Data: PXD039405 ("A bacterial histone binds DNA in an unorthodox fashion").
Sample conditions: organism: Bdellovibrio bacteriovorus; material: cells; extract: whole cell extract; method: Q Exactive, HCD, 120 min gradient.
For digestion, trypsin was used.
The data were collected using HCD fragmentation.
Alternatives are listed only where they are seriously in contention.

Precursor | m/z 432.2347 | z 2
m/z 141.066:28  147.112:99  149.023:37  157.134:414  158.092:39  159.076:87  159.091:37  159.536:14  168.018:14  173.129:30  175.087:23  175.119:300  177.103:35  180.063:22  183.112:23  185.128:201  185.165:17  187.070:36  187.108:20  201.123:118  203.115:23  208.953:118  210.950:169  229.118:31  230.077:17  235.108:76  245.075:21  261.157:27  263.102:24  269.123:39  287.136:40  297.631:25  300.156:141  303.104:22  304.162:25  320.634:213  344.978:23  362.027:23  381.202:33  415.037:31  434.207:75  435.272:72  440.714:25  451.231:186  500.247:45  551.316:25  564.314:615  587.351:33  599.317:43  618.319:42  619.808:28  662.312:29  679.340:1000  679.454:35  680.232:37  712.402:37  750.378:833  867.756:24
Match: IADLFER
Estimated confidence: very high
Molecular formula: C39H62N10O12; Bond coverage: 6 of 6; Protein's organism: Bdellovibrio bacteriovorus
Interpreted peaks: 157.134 is a2; 158.092 is y1-NH3; 159.076 is int. AD-CO; 175.119 is y1; 185.128 is b2; 187.070 is int. AD; 201.123 is int. DL-CO; 229.118 is int. DL; 261.157 is int. LF; 287.136 is y2-NH3; 300.156 is b3; 304.162 is y2; 434.207 is y3-NH3; 451.231 is y3; 564.314 is y4; 662.312 is y5-NH3; 679.340 is y5; 750.378 is y6